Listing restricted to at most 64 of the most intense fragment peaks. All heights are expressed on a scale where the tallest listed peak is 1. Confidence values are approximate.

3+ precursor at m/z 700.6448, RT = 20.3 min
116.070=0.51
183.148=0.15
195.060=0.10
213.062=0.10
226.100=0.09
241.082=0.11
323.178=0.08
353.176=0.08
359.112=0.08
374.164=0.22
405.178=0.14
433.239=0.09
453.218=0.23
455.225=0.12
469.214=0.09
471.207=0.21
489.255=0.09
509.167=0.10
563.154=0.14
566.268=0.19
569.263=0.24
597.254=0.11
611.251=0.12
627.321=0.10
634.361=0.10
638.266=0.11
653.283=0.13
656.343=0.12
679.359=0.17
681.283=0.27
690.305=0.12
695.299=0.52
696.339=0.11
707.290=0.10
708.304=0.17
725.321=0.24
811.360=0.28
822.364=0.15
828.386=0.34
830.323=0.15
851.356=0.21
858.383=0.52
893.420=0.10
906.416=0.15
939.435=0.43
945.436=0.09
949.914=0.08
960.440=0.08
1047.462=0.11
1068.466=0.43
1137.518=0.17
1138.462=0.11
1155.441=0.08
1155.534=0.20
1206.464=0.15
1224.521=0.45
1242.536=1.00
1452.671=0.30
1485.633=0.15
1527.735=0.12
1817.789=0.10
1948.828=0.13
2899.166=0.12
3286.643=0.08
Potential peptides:
  FPEPPQDQESSPIENDSSP (confidence 0.98)
Mods: none; Chemical formula: C89H130N22O37; Theoretical neutral mass: 2098.8967 Da; Mass error: +7.5 ppm; Share of listed intensity explained: 51%; Cleavages seen: 10 of 18; Source protein: B-lymphocyte antigen CD20 (MS4A1, P11836); Precursor neutral mass: 2098.913 Da
Identified fragments: [(116.070, "y1"), (858.383, "y8"), (945.436, "y9"), (374.164, "b3"), (471.207, "b4"), (696.339, "b6"), (811.360, "b7"), (939.435, "b8"), (1068.466, "b9"), (1155.534, "b10"), (1242.536, "b11"), (1452.671, "b13"), (453.218, "b4-H2O"), (1137.518, "b10-H2O"), (1138.462, "b10-NH3"), (1224.521, "b11-H2O"), (323.178, "internal-PPQ"), (569.263, "internal-PIEND"), (695.299, "internal-PPQDQE")]

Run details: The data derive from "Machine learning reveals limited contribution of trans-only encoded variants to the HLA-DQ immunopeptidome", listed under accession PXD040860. Organism: Homo sapiens. Sample conditions: run type: fraction series; strain: IHW09031; material: HLA-homozygous B lymphoblastoid cells; medium: RPMI with 15% fetal bovine serum and sodium pyruvate; extract: HLA-DQ-bound peptides (SPVL3 antibody affinity eluate); fraction: RP-HPLC fraction 19. No protease step here; the peptides were measured undigested. For these measurements the instrument was TripleTOF 5600.